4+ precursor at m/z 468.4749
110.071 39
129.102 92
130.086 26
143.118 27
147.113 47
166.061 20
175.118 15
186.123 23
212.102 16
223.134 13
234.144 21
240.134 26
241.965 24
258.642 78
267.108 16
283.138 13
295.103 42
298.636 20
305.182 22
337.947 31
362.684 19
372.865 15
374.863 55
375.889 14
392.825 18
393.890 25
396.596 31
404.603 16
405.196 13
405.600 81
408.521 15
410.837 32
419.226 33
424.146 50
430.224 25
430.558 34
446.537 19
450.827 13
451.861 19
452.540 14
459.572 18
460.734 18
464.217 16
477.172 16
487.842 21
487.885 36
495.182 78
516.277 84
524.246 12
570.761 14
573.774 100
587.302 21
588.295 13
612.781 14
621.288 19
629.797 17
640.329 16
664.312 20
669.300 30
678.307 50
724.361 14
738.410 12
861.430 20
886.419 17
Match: (fo)-HEEAPGHRPTTNPNASK
Estimated confidence: 0.85
Modifications: formylation on the N-terminus
Monoisotopic mass: 1869.8718 Da
Intensity explained: 48%
Protein: Cysteine and glycine-rich protein 1 (CSRP1, P21291)
Residues: 92-108
Protein's organism: Homo sapiens
Neutral mass: 1869.870 Da
Ion assignments:
ion	m/z
imm(H)	110.071
y1-H2O	129.102
y1-NH3	130.086
y1	147.113
b1	166.061
NP internal	212.102
y2	234.144
y5++	258.642
a2	267.108
PNA internal	283.138
b2	295.103
y3	305.182
y4	419.226
b3	424.146
b12+++	452.540
y13+++	459.572
precursor-NH3++++	464.217
b4-H2O	477.172
b4	495.182
y5	516.277
b10++	570.761
b11++	621.288
y12++	640.329
b12-H2O++	669.300
b12++	678.307

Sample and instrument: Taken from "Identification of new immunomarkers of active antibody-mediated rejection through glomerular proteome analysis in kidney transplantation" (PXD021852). Sample: Homo sapiens. The sample: material: laser-microdissected glomeruli from FFPE kidney allograft biopsy. Digestion enzyme: trypsin. Instrument of acquisition: Orbitrap Fusion Lumos.